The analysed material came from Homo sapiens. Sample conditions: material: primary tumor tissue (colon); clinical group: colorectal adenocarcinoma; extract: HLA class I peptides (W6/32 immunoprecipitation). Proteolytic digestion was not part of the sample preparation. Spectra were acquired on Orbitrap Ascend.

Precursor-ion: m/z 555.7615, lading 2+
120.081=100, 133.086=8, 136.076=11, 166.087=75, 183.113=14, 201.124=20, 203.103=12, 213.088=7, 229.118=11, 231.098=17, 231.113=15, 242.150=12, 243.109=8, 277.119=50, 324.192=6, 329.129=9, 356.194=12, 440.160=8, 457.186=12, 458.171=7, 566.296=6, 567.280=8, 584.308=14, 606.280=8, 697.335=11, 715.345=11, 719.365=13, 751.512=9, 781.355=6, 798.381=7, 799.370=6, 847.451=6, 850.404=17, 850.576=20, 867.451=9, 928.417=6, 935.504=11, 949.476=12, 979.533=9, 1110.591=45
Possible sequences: {"EVIQNMTEF": "near certain, 99%"}
Theoretical neutral mass: 1109.5063 Da
Cleavages seen: 4 of 8
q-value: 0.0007
Neutral mass: 1109.508 Da
Stretches of unproven order: E1-V2, I3-N5, T7-E8
Fragment matches: 120.081 -> imm(F), 166.087 -> y1, 201.124 -> a2, 203.103 -> TE-CO internal, 213.088 -> TE-H2O internal, 229.118 -> b2, 231.098 -> TE internal, 242.150 -> IQ internal, 243.109 -> QN internal, 277.119 -> y2-H2O, 324.192 -> b3-H2O, 356.194 -> IQN internal, 566.296 -> b5-H2O, 567.280 -> b5-NH3, 584.308 -> b5, 697.335 -> b6-H2O, 715.345 -> b6, 798.381 -> b7-H2O, 799.370 -> b7-NH3, 928.417 -> b8-NH3